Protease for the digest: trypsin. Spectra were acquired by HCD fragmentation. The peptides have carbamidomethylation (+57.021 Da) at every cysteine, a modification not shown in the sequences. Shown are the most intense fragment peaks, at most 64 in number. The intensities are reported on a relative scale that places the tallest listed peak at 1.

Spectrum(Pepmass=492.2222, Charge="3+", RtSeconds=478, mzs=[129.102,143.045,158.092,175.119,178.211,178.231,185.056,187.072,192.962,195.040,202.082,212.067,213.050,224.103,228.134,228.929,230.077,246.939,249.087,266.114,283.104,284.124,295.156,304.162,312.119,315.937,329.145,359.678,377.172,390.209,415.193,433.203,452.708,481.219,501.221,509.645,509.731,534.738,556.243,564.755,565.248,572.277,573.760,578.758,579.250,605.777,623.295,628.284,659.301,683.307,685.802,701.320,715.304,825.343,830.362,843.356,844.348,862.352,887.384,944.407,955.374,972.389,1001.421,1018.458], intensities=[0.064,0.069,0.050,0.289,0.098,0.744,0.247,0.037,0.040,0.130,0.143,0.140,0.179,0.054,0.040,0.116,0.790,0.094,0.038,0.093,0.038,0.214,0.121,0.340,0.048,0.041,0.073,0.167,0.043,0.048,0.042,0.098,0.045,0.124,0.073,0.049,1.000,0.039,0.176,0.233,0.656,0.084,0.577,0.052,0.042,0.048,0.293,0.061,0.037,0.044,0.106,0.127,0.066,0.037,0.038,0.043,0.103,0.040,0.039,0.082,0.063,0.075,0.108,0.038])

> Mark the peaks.
175.119 [y_1 +R] | 304.162 [y_2 +E] | 433.203 [y_3 +E] | 295.156 [y_4 2+ +R] | 359.678 [y_5 2+ +E] | 452.708 [y_7 2+ +GE] | 481.219 [y_8 2+ +G] | 1018.458 [y_9 +G] | 509.731 [y_9 2+] | 573.760 [y_10 2+ +Q] | 623.295 [y_11 2+ +V] | 230.077 [b_2 +DN] | 329.145 [b_3 +V] | 158.092 [y_1-NH3] | 415.193 [y_3-H2O] | 572.277 [y_4-NH3] | 701.320 [y_5-NH3] | 830.362 [y_6-NH3] | 887.384 [y_7-NH3] | 944.407 [y_8-NH3] | 1001.421 [y_9-NH3] | 501.221 [y_9-NH3 2+] | 564.755 [y_10-H2O 2+] | 565.248 [y_10-NH3 2+] | 212.067 [b_2-H2O] | 213.050 [b_2-NH3] | 312.119 [b_3-NH3] | 202.082 [a_2] | 187.072 [internal GE] | 228.134 [internal VQ]

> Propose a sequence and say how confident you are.
  DNVQGGGEEREER - 0.99

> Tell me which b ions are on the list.
b2 and b3.

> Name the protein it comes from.
S5 DRBM domain-containing protein (At1g64880, A0A178WD24), residues 261 to 273 (not unique: other genes encoding it, 2).

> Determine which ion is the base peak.
m/z 509.731 is assigned as y_9 2+, that is, the last 9 residues (GGGEEREER), charge 2+.